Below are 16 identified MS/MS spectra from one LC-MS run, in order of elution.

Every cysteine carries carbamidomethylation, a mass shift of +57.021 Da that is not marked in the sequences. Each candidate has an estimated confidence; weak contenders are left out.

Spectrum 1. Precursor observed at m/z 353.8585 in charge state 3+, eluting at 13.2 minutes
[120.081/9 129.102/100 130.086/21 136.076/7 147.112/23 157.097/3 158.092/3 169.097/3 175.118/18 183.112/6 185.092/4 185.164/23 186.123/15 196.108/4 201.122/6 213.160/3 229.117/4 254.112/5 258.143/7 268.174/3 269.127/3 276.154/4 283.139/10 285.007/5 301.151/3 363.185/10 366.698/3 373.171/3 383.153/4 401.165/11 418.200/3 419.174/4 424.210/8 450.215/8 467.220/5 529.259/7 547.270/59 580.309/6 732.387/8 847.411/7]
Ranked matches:
1) VLDGKPSSEK: firm, 99%
Calculated monoisotopic mass: 1058.5608 Da
Explained peaks: 147.112 (y1), 276.154 (y2), 363.185 (y3), 450.215 (y4), 547.270 (y5), 732.387 (y7), 366.698 (y7(2+)), 847.411 (y8), 424.210 (y8(2+)), 213.160 (b2), 129.102 (y1-18), 130.086 (y1-17), 258.143 (y2-18), 529.259 (y5-18), 185.164 (a2), 157.097 (PS-28 internal), 185.092 (PS internal), 186.123 (GK internal), 201.122 (LD-28 internal), 229.117 (LD internal), 301.151 (DGK internal), 401.165 (PSSE internal)

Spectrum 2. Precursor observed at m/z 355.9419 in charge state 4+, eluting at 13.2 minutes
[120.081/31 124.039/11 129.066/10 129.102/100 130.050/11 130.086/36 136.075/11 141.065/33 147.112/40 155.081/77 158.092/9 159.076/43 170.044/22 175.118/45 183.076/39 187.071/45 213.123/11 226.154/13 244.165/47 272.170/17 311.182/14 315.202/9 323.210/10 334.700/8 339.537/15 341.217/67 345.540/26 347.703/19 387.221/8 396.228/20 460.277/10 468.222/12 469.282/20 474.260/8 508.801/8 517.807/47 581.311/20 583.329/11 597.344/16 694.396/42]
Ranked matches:
1) EAGEPGRPGTKPPK: good, 90%
Calculated monoisotopic mass: 1419.7470 Da
Explained peaks: 147.112 (y1), 244.165 (y2), 341.217 (y3), 469.282 (y9(2+)), 517.807 (y10(2+)), 345.540 (y10(3+)), 129.102 (y1-18), 130.086 (y1-17), 226.154 (y2-18), 460.277 (y9-18(2+)), 508.801 (y10-18(2+)), 183.076 (b2-18), 311.182 (PGR internal)

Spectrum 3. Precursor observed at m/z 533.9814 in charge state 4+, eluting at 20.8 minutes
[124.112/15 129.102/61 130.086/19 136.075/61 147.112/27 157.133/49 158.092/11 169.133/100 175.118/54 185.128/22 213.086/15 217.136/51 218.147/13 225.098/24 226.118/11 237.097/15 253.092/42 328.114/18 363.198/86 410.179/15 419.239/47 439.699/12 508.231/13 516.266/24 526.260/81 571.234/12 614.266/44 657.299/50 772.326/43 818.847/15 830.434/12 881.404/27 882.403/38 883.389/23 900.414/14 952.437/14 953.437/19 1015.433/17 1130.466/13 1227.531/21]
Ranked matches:
1) LMDHGQSHPDDKDMYSTR: firm, 99%
Calculated monoisotopic mass: 2131.9051 Da
Explained peaks: 175.118 (y1), 363.198 (y3), 526.260 (y4), 657.299 (y5), 772.326 (y6), 900.414 (y7), 1015.433 (y8), 508.231 (y8(2+)), 1130.466 (y9), 1227.531 (y10), 614.266 (y10(2+)), 818.847 (y14(2+)), 158.092 (y1-17), 882.403 (y7-18), 883.389 (y7-17), 217.136 (a2), 213.086 (PD internal), 225.098 (SH internal), 253.092 (DH internal), 328.114 (PDD internal), 410.179 (HGQS internal), 571.234 (PDDKD internal), 136.075 (imm(Y))

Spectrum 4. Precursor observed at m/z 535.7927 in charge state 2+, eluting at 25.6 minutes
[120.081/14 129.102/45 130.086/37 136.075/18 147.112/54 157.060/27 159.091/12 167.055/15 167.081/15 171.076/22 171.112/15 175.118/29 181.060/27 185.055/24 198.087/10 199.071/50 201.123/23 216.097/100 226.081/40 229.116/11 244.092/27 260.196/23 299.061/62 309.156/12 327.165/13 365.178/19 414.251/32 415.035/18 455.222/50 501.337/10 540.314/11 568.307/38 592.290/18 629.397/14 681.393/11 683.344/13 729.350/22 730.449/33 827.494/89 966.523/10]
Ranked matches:
1) NEPTQQIIK: firm, 99%
Calculated monoisotopic mass: 1069.5768 Da
Explained peaks: 147.112 (y1), 260.196 (y2), 501.337 (y4), 629.397 (y5), 730.449 (y6), 827.494 (y7), 414.251 (y7(2+)), 244.092 (b2), 129.102 (y1-18), 130.086 (y1-17), 226.081 (b2-18), 216.097 (a2), 309.156 (PTQ-18 internal), 327.165 (PTQ internal), 455.222 (PTQQ internal), 568.307 (PTQQI internal), 681.393 (PTQQII internal)

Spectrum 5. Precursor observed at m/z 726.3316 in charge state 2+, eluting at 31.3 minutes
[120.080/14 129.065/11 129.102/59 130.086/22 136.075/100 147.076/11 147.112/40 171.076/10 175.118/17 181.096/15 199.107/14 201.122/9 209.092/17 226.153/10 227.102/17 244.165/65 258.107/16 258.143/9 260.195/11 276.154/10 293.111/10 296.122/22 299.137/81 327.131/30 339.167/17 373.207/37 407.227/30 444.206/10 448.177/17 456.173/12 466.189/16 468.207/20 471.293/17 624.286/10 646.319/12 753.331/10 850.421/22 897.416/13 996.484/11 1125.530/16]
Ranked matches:
1) YYEVNHCLPEK: firm, 99%
Calculated monoisotopic mass: 1450.6551 Da
Explained peaks: 147.112 (y1), 276.154 (y2), 373.207 (y3), 646.319 (y5), 897.416 (y7), 996.484 (y8), 1125.530 (y9), 327.131 (b2), 456.173 (b3), 129.102 (y1-18), 130.086 (y1-17), 258.143 (y2-18), 299.137 (a2), 199.107 (PE-28 internal), 209.092 (PE-18 internal), 227.102 (PE internal), 293.111 (YE internal), 136.075 (imm(Y))

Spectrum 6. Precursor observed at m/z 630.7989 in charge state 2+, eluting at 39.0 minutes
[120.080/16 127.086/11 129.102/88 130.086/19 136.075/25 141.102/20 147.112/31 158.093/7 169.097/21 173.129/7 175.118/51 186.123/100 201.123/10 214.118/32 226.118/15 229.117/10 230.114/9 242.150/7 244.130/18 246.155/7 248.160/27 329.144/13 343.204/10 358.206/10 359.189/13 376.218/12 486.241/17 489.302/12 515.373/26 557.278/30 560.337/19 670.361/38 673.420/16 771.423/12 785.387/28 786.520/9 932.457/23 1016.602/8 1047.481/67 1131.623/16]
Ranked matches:
1) NVDFDLASSHR: firm, 99%
Calculated monoisotopic mass: 1259.5895 Da
Explained peaks: 175.118 (y1), 486.241 (y4), 557.278 (y5), 670.361 (y6), 785.387 (y7), 932.457 (y8), 1047.481 (y9), 214.118 (b2), 329.144 (b3), 158.093 (y1-17), 186.123 (a2), 201.123 (DL-28 internal), 229.117 (DL internal), 359.189 (LASS internal), 120.080 (imm(F))

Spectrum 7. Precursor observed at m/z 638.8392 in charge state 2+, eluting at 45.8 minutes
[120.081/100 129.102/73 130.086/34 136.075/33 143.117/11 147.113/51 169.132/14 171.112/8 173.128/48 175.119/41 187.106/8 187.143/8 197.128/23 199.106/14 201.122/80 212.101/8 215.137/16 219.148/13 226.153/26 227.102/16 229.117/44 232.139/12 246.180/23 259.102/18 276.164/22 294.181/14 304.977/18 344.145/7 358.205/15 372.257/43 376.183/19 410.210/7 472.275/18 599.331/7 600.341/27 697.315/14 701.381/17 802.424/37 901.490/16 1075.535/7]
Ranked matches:
1) DLFVTVDDPKK: firm, 99%
Calculated monoisotopic mass: 1275.6711 Da
Explained peaks: 147.113 (y1), 372.257 (y3), 701.381 (y6), 802.424 (y7), 901.490 (y8), 229.117 (b2), 376.183 (b3), 129.102 (y1-18), 130.086 (y1-17), 201.122 (a2), 226.153 (PK internal), 120.081 (imm(F))

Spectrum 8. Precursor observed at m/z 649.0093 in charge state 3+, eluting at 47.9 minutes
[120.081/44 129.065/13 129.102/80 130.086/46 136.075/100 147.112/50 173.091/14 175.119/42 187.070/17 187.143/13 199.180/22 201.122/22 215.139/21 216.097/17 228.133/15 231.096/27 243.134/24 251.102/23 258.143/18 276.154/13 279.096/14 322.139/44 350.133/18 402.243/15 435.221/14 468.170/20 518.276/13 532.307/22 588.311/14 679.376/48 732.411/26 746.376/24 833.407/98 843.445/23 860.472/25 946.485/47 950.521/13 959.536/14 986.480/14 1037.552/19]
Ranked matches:
1) TKEQNLGSQVQTLELEK: good, 90%
Calculated monoisotopic mass: 1944.0164 Da
Explained peaks: 147.112 (y1), 276.154 (y2), 518.276 (y4), 732.411 (y6), 860.472 (y7), 959.536 (y8), 986.480 (b9), 129.102 (y1-18), 130.086 (y1-17), 258.143 (y2-18), 843.445 (y7-17)

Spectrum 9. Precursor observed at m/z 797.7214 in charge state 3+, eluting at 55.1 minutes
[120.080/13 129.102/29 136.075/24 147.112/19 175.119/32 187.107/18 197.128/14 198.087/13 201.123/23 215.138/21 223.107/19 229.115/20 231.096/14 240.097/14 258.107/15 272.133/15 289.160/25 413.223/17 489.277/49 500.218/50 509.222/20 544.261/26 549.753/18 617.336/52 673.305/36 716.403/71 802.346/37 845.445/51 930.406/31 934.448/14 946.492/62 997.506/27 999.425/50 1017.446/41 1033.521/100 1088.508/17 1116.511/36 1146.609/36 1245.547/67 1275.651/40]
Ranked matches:
1) RQQMEEQSVELSTEVQSLNR: firm, 99%
Calculated monoisotopic mass: 2390.1496 Da
Explained peaks: 175.119 (y1), 289.160 (y2), 489.277 (y4), 617.336 (y5), 716.403 (y6), 845.445 (y7), 946.492 (y8), 1033.521 (y9), 1146.609 (y10), 1275.651 (y11), 413.223 (b3), 544.261 (b4), 673.305 (b5), 802.346 (b6), 930.406 (b7), 1017.446 (b8), 509.222 (b8(2+)), 1116.511 (b9), 1245.547 (b10), 272.133 (y2-17), 999.425 (b8-18), 500.218 (b8-18(2+)), 549.753 (b9-18(2+)), 1088.508 (a9), 187.107 (SV internal), 201.123 (LS internal), 229.115 (VE internal), 231.096 (TE internal), 240.097 (EQ-18 internal), 258.107 (EQ internal)

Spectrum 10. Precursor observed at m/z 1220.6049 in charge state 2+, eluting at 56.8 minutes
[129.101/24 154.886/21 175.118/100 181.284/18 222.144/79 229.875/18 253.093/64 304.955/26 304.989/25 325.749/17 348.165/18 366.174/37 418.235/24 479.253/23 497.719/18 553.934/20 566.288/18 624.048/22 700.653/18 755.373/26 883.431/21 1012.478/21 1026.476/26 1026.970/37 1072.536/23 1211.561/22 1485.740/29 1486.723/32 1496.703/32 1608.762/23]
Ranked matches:
1) HDLLSSYKEELLEQHQESVR: good, 90%
Calculated monoisotopic mass: 2439.2030 Da
Explained peaks: 175.118 (y1), 755.373 (y6), 883.431 (y7), 1012.478 (y8), 1496.703 (y12), 253.093 (b2), 366.174 (b3), 479.253 (b4), 566.288 (b5), 348.165 (b3-18)

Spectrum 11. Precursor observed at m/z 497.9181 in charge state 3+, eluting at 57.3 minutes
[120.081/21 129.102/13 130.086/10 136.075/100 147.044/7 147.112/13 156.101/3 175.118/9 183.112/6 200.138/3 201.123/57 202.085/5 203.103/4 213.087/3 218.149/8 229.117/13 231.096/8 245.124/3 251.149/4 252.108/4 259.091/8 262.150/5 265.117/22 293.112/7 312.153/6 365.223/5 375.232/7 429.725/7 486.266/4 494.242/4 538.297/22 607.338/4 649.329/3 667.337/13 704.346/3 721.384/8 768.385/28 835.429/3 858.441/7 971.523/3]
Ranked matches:
1) YEEVLHNLEFAK: firm, 99%
Calculated monoisotopic mass: 1490.7405 Da
Explained peaks: 147.112 (y1), 218.149 (y2), 183.112 (y3(2+)), 607.338 (y5), 721.384 (y6), 858.441 (y7), 429.725 (y7(2+)), 971.523 (y8), 486.266 (y8(2+)), 293.112 (b2), 129.102 (y1-18), 130.086 (y1-17), 200.138 (y2-18), 201.123 (y2-17), 265.117 (a2), 231.096 (EE-28 internal), 251.149 (LH internal), 252.108 (HN internal), 259.091 (EE internal), 120.081 (imm(F)), 136.075 (imm(Y))
Probable co-eluting peptide: DLTEYLSR, 2+, precursor 498.75. Ions: 175.118 (y1), 229.117 (b2), 262.150 (y2), 375.232 (y3), 538.297 (y4), 667.337 (y5), 768.385 (y6)

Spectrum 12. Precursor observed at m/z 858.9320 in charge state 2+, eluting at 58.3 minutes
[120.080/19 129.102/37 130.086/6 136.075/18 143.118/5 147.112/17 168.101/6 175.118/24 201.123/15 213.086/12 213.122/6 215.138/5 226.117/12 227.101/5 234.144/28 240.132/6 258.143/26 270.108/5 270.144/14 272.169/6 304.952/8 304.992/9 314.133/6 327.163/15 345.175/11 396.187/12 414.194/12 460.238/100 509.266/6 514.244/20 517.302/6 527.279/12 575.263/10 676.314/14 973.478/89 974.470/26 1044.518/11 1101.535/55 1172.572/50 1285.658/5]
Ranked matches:
1) SGLSSLAGAPSLTDPESK: firm, 99%
Calculated monoisotopic mass: 1715.8578 Da
Explained peaks: 147.112 (y1), 234.144 (y2), 460.238 (y4), 575.263 (y5), 676.314 (y6), 973.478 (y9), 1044.518 (y10), 1101.535 (y11), 1172.572 (y12), 1285.658 (y13), 258.143 (b3), 345.175 (b4), 129.102 (y1-18), 130.086 (y1-17), 514.244 (y10-17(2+)), 240.132 (b3-18), 327.163 (b4-18), 414.194 (b5-18), 527.279 (b6-18), 201.123 (LS internal), 213.086 (DP internal), 215.138 (LT internal), 226.117 (GAP internal), 227.101 (PE internal), 314.133 (TDP internal)

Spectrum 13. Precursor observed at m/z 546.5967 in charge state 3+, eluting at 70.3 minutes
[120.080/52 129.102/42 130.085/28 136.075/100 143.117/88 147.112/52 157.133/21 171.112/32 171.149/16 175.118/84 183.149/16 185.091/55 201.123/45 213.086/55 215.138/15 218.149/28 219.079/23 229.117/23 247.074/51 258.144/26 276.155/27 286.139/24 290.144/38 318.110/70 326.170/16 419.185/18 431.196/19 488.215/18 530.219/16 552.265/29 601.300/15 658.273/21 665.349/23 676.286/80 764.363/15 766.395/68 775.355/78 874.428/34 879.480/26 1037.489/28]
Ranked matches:
1) AVDMALYVVEQEDR: firm, 99%
Calculated monoisotopic mass: 1636.7767 Da
Explained peaks: 175.118 (y1), 290.144 (y2), 419.185 (y3), 676.286 (y5), 775.355 (y6), 874.428 (y7), 1037.489 (y8), 171.112 (b2), 286.139 (b3), 488.215 (b5), 601.300 (b6), 764.363 (b7), 530.219 (y4-17), 658.273 (y5-18), 143.117 (a2), 258.144 (a3), 201.123 (VE-28 internal), 219.079 (DM-28 internal), 229.117 (VE internal), 247.074 (DM internal), 318.110 (DMA internal), 431.196 (DMAL internal), 136.075 (imm(Y))

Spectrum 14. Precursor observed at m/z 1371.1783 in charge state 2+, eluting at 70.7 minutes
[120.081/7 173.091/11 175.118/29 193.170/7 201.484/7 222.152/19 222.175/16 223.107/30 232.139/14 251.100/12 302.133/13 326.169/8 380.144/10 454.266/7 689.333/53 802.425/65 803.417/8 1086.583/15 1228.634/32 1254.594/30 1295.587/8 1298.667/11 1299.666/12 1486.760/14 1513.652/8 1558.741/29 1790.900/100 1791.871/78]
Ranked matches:
1) TAELPLDKESVSENPTLDLPCSIGR: good, 90%
Calculated monoisotopic mass: 2740.3589 Da
Explained peaks: 175.118 (y1), 232.139 (y2), 689.333 (y6), 802.425 (y7), 1228.634 (y11), 1558.741 (y14), 173.091 (b2), 302.133 (b3), 326.169 (PLD internal), 454.266 (PLDK internal)

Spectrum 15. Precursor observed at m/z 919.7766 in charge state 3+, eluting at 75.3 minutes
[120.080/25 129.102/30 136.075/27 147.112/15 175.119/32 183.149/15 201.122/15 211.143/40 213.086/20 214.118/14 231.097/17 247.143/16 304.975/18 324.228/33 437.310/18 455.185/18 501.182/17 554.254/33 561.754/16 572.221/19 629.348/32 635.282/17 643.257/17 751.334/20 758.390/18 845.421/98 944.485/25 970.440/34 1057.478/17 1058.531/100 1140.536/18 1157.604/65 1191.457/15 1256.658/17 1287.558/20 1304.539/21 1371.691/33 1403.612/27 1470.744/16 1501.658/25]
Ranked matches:
1) TESHVSSLESTEVDVVNVSEGFHLR: firm, 99%
Calculated monoisotopic mass: 2756.3253 Da
Explained peaks: 175.119 (y1), 629.348 (y5), 758.390 (y6), 845.421 (y7), 944.485 (y8), 1058.531 (y9), 1157.604 (y10), 1256.658 (y11), 1371.691 (y12), 1470.744 (y13), 231.097 (b2), 455.185 (b4), 554.254 (b5), 970.440 (b9), 1057.478 (b10), 1287.558 (b12), 1501.658 (b14), 751.334 (b14(2+)), 213.086 (b2-18), 635.282 (b12-18(2+)), 201.122 (SL internal), 214.118 (VN internal), 120.080 (imm(F))

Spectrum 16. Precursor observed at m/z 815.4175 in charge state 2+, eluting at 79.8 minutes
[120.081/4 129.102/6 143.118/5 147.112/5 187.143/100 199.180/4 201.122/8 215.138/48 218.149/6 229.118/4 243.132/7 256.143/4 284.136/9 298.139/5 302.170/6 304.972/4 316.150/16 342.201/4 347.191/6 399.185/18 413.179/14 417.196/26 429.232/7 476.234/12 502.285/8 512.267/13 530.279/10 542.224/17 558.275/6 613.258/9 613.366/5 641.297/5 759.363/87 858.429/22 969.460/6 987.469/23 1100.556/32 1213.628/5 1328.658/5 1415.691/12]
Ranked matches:
1) TLSDIIEVPWEEAK: firm, 99%
Calculated monoisotopic mass: 1628.8298 Da
Explained peaks: 147.112 (y1), 218.149 (y2), 347.191 (y3), 476.234 (y4), 759.363 (y6), 858.429 (y7), 987.469 (y8), 1100.556 (y9), 1328.658 (y11), 1415.691 (y12), 215.138 (b2), 302.170 (b3), 417.196 (b4), 530.279 (b5), 129.102 (y1-18), 201.122 (y2-17), 969.460 (y8-18), 399.185 (b4-18), 512.267 (b5-18), 187.143 (a2), 502.285 (a5), 229.118 (DI internal), 243.132 (IE internal), 256.143 (PW-28 internal), 284.136 (PW internal), 298.139 (LSD-18 internal), 316.150 (LSD internal), 342.201 (DII internal), 413.179 (PWE internal), 429.232 (LSDI internal), 542.224 (PWEE internal), 613.258 (PWEEA internal)

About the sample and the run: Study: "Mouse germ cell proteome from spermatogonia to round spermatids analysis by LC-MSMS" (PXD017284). The material is from Mus musculus. Recorded for this sample: material: male germ cells; fraction: fraction 1. Proteolytic enzyme: trypsin. Data were collected with HCD fragmentation on Q Exactive HF.